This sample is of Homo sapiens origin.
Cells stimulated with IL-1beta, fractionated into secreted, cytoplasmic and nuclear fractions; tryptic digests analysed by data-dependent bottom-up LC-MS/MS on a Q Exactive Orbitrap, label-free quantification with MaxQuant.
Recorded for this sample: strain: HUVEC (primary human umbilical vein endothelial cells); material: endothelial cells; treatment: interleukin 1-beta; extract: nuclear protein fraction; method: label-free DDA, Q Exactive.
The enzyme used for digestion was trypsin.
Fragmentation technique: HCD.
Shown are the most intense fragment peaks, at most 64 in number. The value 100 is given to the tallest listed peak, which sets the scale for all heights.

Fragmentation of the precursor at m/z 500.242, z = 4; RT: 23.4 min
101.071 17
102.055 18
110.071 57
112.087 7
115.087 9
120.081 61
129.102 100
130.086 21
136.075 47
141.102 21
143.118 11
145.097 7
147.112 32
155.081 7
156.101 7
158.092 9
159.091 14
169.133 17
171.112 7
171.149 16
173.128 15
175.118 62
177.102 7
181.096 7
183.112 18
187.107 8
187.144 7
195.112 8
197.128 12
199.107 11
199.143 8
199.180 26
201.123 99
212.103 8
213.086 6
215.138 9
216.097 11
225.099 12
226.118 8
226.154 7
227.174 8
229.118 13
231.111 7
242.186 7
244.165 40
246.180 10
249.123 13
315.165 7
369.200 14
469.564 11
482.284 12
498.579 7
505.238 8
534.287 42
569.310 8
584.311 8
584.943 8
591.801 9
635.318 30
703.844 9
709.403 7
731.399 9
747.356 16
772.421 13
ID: DLEFSHSDSRDQVIGHR (very strong)
Molecular formula: C83H128N28O30 | Calculated mass: 1996.9351 Da | Source protein: SURP and G-patch domain-containing protein 2 (SUGP2, Q8IX01) | Precursor neutral mass: 1996.939 Da
Peak identities:
immonium Q: 101.071
immonium E: 102.055
immonium H: 110.071
immonium R-17: 112.087
immonium F: 120.081
internal-IG-28: 143.118
y1-17: 158.092
internal-IG: 171.112
y1: 175.118
a2: 201.123
internal-SH: 225.099
b2: 229.118
y3: 369.200
y12^3: 469.564
y4: 482.284
y13^3: 498.579
b4: 505.238
y9^2: 534.287
y10^2: 591.801
y11^2: 635.318
y12^2: 703.844
y6: 709.403
y13^2: 747.356